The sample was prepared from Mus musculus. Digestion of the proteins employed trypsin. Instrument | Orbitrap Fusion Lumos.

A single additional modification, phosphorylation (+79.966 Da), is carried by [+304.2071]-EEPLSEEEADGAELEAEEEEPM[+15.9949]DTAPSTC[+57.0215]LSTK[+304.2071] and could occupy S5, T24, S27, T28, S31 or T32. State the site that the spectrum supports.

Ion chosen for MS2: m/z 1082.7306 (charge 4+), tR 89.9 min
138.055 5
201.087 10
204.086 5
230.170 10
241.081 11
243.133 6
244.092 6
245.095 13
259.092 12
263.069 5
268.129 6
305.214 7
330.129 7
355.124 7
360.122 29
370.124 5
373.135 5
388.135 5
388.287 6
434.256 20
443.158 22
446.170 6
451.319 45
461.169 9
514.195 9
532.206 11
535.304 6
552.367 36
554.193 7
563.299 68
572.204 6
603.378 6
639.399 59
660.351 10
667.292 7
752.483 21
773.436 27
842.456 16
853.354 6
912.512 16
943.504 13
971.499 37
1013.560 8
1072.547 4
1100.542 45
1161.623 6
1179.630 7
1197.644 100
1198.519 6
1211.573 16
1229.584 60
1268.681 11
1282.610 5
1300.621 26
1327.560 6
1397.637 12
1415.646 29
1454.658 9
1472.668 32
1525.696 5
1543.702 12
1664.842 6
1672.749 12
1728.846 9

Localization to S5 is in line with b8 at 1327.560 and y13 at 1728.846; localization to T24 is not. Judged by y8 at 1197.644, y9 at 1268.681 and y13 at 1728.846, the fit is to S5 and not to S27. Checked against y8 at 1197.644, y9 at 1268.681 and y13 at 1728.846: S5 fits, no fit for T28. The modification is located at S5, i.e. [+304.2071]-EEPLS[+79.9663]EEEADGAELEAEEEEPM[+15.9949]DTAPSTC[+57.0215]LSTK[+304.2071].

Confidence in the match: 0.99
What each peak is: 201.09 (int EA), 241.08 (int EE-H2O), 243.13 (int EL), 244.09 (int ADG), 245.10 (int PM[+15.9949]), 259.09 (int EE), 263.07 (int M[+15.9949]D), 305.21 (cleaved tag), 330.13 (int EEA), 360.12 (int PM[+15.9949]D), 370.12 (int EEE-H2O), 373.14 (int EADG), 388.14 (int EEE), 434.26 (b1), 446.17 (int PSTC[+57.0215]), 451.32 (y1), 461.17 (int PM[+15.9949]DT), 532.21 (int PM[+15.9949]DTA), 535.30 (a2), 552.37 (y2), 563.30 (b2), 639.40 (y3), 660.35 (b3), 752.48 (y4), 773.44 (b4), 842.46 (b5-H3PO4), 912.51 (y5), 971.50 (b6-H3PO4), 1013.56 (y6), 1100.54 (b7-H3PO4), 1179.63 (y8-H2O), 1197.64 (y8), 1198.52 (b7), 1229.58 (b8-H3PO4), 1268.68 (y9), 1300.62 (b9-H3PO4), 1327.56 (b8), 1415.65 (b10-H3PO4), 1472.67 (b11-H3PO4), 1543.70 (b12-H3PO4), 1664.84 (y13-CH4SO), 1672.75 (b13-H3PO4), 1728.85 (y13)